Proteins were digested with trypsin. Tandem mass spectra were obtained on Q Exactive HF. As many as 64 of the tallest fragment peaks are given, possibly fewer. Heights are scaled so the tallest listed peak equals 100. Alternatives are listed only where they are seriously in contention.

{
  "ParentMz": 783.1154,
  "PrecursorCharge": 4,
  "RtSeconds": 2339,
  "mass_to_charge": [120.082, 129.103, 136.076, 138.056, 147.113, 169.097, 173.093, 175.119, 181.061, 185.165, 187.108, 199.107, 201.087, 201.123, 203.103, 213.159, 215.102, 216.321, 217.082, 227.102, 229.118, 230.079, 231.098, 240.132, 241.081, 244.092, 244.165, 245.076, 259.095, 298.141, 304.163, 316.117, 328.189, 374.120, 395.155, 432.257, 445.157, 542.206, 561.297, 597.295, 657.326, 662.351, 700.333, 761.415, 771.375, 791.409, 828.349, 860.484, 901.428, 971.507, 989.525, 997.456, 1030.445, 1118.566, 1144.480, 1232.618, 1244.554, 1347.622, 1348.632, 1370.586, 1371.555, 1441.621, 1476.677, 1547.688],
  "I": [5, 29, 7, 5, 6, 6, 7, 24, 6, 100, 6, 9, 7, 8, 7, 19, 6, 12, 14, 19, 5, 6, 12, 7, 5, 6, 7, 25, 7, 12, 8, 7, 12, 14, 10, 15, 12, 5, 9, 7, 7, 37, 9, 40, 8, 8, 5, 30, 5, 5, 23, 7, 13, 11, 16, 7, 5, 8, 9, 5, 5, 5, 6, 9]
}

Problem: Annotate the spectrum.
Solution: y1 (175.119), y2 (304.163), y3 (432.257), y4 (561.297), y5 (662.351), y6 (761.415), y7 (860.484), y8 (989.525), y9 (1118.566), y10 (1232.618), y11 (1347.622), y12 (1476.677), y13 (1547.688), b2 (213.159), b3 (328.189), y8-H2O (971.507), b18-H2O^2 (997.456), a2 (185.165), int EA-CO (173.093), int VD-CO (187.108), int PE-CO (199.107), int EA (201.087), int VT (201.123), int TE-CO (203.103), int VD (215.102), int DE-CO (217.082), int PE (227.102), int EV (229.118), int ND (230.079), int TE (231.098), int EE-H2O (241.081), int NE (244.092), int DE (245.076), int EE (259.095), int PEA (298.141), int DEE (374.120), int DEEA (445.157), int PEAED (542.206), y11 13C (1348.632)

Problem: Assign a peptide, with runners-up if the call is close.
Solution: LVDEEAVTRNDNPEAEDNEEVVTEKER, 99%

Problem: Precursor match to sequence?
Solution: The computed m/z is 783.1168; the error is therefore -1.8 ppm.

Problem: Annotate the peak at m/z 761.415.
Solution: It is y6 at m/z 761.415: the last 6 residues (VTEKER), charge 1+.